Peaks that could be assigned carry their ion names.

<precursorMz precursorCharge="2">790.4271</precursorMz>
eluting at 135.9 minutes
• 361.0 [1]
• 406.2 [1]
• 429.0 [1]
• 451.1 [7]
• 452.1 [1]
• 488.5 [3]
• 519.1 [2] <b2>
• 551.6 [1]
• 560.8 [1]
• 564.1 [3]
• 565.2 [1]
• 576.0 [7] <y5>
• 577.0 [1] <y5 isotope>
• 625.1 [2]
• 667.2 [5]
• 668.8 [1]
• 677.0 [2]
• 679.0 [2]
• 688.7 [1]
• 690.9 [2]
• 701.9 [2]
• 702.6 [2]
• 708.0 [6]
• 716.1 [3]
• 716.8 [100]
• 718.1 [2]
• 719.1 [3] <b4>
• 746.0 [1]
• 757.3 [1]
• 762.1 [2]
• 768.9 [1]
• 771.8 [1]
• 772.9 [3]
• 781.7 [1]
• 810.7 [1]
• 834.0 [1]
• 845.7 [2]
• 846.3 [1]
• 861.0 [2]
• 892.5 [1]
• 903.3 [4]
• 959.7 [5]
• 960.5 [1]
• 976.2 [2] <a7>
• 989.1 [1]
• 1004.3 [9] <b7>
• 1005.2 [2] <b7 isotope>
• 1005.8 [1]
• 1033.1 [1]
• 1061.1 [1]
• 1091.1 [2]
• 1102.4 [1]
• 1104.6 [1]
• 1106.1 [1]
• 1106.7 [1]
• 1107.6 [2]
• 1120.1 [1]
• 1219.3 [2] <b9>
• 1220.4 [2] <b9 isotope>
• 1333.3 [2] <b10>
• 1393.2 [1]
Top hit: (tmtpro)-TLSIDGLSQNVE
Confidence: moderate, 75%
Observed mass: 1578.840 Da

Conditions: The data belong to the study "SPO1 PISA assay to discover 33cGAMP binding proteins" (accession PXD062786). Taxon: Bacillus phage SPO1. The sample: material: phage-infected cell lysate; extract: soluble protein after heat treatment (PISA); multiplexed conditions: buffer control, 3′3′-cGAMP 200 µM, 3′3′-cGG 200 µM; heat gradient 48–58 °C. The proteins were cleaved with trypsin. Instrument: Orbitrap Eclipse, CID. Fragment tolerance: 0.5 m/z.